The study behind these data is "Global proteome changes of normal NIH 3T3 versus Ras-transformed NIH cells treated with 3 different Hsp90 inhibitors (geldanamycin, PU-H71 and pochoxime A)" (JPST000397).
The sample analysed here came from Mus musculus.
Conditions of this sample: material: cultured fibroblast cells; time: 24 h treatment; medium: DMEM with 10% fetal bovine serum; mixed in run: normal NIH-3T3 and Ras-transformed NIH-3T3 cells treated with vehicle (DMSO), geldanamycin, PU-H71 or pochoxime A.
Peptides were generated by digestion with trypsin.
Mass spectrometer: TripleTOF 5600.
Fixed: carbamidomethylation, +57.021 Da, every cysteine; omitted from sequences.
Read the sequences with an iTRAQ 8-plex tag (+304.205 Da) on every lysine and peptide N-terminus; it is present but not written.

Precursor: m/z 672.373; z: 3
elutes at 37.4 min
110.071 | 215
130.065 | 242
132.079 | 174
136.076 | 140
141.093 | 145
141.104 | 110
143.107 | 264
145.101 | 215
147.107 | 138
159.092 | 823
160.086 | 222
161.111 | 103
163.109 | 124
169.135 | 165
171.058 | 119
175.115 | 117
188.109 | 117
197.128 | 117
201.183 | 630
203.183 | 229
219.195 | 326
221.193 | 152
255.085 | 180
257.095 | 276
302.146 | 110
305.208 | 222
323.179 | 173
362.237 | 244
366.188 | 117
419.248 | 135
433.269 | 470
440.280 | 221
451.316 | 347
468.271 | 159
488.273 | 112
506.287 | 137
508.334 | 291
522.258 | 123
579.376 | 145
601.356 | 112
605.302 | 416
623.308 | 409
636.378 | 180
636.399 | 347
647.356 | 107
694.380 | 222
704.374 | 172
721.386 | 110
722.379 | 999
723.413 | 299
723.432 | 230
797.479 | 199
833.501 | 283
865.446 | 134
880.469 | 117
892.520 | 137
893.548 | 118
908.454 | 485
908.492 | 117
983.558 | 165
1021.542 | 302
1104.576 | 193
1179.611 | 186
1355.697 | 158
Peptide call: GCTVWLTGLSGAGK [firm, 99%]
Modifications: only the fixed ones; Molecular formula: C75[13C]14H147N23[15N]2O25S; Explained intensity: 42%; Cleavages seen: 13 of 13; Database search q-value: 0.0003; Order not shown by the fragments: none
Peak assignments:
159.092: immonium W
362.237: b_1
451.316: y_1
508.334: y_2
522.258: b_2
579.376: y_3
605.302: b_3-H2O
623.308: b_3
636.399: y_4
694.380: a_4
704.374: b_4-H2O
722.379: b_4
723.432: y_5
880.469: a_5
893.548: y_7
908.454: b_5
1021.542: b_6
1104.576: b_7-H2O
1179.611: b_8